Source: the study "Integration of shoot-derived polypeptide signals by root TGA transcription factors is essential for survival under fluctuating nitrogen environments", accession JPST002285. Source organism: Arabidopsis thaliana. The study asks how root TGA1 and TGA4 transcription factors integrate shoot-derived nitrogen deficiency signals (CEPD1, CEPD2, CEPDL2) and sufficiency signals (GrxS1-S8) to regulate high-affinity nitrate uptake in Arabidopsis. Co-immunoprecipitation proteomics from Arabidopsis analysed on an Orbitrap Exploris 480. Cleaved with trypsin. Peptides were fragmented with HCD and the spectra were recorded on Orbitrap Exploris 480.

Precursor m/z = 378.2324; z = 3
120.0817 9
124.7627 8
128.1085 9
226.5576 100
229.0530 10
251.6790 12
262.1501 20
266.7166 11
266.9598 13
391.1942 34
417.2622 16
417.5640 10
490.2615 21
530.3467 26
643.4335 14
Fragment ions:
ion	m/z
y2 +SR	262.1501
y3 +E	391.1942
y4 +V	490.2615
b3 +FRL	417.2622
b4 +I	530.3467
b5 +L	643.4335
immonium F	120.0817
Candidate: FRLILVESR, 99%
Molecular formula: C52H89N15O13
Explained intensity: 45%
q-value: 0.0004
Neutral mass: 1131.675 Da
Residues the ladder does not order: F1-L3, S8-R9